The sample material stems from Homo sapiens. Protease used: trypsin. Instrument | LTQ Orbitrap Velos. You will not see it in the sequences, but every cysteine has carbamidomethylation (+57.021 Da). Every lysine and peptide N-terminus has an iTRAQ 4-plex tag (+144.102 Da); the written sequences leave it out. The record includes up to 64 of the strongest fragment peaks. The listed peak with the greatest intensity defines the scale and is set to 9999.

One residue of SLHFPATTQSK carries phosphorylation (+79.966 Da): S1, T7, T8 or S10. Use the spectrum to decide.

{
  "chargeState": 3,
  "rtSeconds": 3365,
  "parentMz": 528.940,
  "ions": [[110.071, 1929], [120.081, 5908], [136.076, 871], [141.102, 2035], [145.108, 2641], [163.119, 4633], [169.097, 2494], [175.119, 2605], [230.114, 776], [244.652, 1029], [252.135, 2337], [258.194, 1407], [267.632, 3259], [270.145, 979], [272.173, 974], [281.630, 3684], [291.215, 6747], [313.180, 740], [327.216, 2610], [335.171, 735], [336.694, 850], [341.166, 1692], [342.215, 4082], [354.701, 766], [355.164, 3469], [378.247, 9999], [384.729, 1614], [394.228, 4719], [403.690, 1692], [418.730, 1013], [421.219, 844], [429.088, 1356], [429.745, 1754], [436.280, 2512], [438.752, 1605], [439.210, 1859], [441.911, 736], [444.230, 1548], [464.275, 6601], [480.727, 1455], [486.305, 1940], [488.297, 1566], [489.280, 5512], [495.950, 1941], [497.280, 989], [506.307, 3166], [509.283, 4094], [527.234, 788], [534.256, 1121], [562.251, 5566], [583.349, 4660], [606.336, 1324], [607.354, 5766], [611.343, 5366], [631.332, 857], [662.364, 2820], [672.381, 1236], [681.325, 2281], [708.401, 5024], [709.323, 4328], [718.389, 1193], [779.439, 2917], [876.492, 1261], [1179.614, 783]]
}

The ion evidence from b3^2+ at 281.630, b3 at 562.251 and b4 at 709.323 matches a modified S1 and not a modification on T7. Modification at S1 explains b3 at 562.251, y4 at 607.354 and b4 at 709.323; modification at T8 does not. The ions y2 at 378.247, b3 at 562.251 and y4 at 607.354 fit S1 and not S10. site: S1 | peptide: S(ph)LHFPATTQSK.

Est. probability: 0.98
Interpreted peaks:
110.071	imm. H
120.081	imm. F
141.102	internal PA-CO
145.108	intact tag
169.097	internal PA
230.114	internal TQ
244.652	y3-H2O^2+
252.135	internal PAT-H2O
270.145	internal PAT
281.630	b3^2+
291.215	y1
327.216	b2-H3PO4
354.701	y5^2+
355.164	b4^2+
378.247	y2
403.690	b5^2+
429.745	y7-H2O^2+
438.752	y7^2+
439.210	b6^2+
464.275	b3-H3PO4
480.727	b7-H2O^2+
488.297	y3-H2O
489.280	y3-NH3
506.307	y3
534.256	a3
562.251	b3
607.354	y4
611.343	b4-H3PO4
681.325	a4
708.401	y5
709.323	b4
779.439	y6
876.492	y7